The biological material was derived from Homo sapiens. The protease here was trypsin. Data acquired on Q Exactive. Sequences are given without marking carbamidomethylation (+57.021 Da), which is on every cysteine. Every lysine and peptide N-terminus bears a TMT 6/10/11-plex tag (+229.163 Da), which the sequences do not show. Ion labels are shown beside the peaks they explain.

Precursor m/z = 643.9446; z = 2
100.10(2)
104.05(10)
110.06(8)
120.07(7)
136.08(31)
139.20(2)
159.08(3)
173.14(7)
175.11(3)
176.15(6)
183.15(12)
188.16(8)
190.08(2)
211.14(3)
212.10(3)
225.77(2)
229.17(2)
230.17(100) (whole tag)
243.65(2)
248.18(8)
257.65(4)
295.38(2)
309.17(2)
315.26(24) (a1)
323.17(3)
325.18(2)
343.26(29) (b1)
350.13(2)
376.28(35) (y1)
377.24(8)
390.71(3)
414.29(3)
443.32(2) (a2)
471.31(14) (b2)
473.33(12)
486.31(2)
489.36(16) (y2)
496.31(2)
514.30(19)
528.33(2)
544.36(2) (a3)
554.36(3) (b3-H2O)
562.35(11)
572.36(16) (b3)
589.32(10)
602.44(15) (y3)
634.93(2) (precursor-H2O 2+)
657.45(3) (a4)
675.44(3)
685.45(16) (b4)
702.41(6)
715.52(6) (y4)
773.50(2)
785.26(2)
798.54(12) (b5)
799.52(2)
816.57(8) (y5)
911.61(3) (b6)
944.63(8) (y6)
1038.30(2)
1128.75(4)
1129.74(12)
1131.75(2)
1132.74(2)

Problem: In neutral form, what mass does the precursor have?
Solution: It is 1285.875 Da, since (m/z − 1.00728) × 2 gives that value.

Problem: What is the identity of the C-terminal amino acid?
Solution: The residue is lysine (K).

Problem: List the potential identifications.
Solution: IQTIILK
Certainty: confident, 99%

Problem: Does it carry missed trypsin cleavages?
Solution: No site was missed.

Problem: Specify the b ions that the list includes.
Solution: b1, b2, b3, b4, b5 and b6.